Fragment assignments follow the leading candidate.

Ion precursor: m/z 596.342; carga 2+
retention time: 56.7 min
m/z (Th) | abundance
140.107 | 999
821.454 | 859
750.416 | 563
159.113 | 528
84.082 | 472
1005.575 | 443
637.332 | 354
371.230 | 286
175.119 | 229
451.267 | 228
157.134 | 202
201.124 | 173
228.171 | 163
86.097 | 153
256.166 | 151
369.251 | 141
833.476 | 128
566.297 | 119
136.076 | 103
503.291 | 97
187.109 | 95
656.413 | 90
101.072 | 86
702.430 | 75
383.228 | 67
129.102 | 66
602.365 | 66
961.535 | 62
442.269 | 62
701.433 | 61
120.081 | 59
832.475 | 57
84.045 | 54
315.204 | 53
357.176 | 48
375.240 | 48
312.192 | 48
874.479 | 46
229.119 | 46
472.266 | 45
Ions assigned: 86.10 imm(L/I), 136.08 imm(Y), 159.11 a2, 175.12 y1, 187.11 b2, 228.17 int K(+56.03)A-CO, 256.17 int K(+56.03)A, 369.25 int K(+56.03)AL, 371.23 b3, 442.27 b4, 451.27 y3, 503.29 y8(2+), 566.30 y4, 637.33 y5, 750.42 y6, 821.45 y7, 1005.58 y8
Peptide call: SVK(+56.03)ALADYIR
Conf.: fairly high, 90%
Modified residues: propionylation on K3
Calculated mass: 1190.6659 Da
Matched intensity: 60%
Bond coverage: 7 of 9
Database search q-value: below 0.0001
From protein: Endoplasmic reticulum resident protein 44 (ERP44, Q9BS26)
Location: 128-137
Protein's organism: Homo sapiens
Neutral mass: 1190.669 Da

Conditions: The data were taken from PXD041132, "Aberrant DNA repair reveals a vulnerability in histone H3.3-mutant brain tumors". The sample was prepared from Homo sapiens. Sample conditions: strain: U2OS; material: cells (histone gel bands from total extract). Protease used: trypsin. Fragmentation was carried out by HCD, with Q Exactive HF as the instrument.